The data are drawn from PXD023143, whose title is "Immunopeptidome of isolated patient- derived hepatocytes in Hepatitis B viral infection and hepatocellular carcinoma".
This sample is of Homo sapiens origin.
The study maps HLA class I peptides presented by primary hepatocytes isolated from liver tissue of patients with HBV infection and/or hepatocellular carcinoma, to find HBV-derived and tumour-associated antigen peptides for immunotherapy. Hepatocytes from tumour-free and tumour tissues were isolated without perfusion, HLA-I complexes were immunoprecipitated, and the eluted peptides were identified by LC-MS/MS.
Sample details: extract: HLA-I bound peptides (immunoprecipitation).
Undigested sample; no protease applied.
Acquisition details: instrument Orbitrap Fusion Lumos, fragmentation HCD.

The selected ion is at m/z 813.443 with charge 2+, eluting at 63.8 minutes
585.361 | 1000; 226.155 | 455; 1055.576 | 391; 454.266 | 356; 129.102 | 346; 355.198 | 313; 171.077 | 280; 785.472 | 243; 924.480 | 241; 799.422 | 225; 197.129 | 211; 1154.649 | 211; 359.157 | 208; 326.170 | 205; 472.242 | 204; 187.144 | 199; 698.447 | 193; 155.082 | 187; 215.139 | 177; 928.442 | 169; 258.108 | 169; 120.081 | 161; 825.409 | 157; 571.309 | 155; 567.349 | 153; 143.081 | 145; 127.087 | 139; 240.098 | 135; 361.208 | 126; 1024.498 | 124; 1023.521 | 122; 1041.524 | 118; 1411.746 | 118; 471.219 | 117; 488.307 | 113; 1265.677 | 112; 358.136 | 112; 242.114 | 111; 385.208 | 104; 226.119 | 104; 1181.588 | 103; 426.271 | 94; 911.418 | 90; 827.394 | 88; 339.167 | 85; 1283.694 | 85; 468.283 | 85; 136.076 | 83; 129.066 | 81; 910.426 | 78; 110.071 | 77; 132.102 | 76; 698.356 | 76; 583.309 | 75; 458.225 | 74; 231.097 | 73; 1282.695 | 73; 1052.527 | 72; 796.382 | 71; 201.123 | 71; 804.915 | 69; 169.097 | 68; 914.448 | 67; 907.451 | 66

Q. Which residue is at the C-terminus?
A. L/I, leucine or isoleucine.

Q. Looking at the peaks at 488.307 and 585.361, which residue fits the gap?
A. It works out to 97.054, which fits proline (P) (residue mass 97.053).

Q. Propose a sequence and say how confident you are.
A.
- LTEQVNQDLPKEVL (prob. 99%)

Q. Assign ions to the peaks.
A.
y1 132.102
y4 488.307
y5 585.361
y6 698.447
y9 1055.576
y10 1154.649
y11 1282.695
y12 1411.746
b2 215.139
b4 472.242
b5 571.309
b8 928.442
b9 1041.524
b12²⁺ 698.356
y5-H2O 567.349
y11-NH3 1265.677
b2-H2O 197.129
b3-H2O 326.170
b7-NH3 796.382
b8-H2O 910.426
b8-NH3 911.418
b9-H2O 1023.521
b9-NH3 1024.498
a2 187.144
internal PK 226.155
internal TE 231.097
internal EQ-H2O 240.098
internal EQ 258.108
internal PKE 355.198
internal NQD 358.136
internal TEQ 359.157
internal DLPK 454.266
internal TEQV 458.225
internal LPKE 468.283
internal EQVN 471.219
y11 13C 1283.694

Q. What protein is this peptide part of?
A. Phosphoenolpyruvate carboxykinase [GTP], mitochondrial (PCK2, Q16822), residues 614 to 627.

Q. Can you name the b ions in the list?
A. b2, b4, b5, b8, b9 and b12.

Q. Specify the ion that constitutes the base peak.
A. Assignment for m/z 585.361: y5, i.e. the last 5 residues (PKEVL), charge 1+.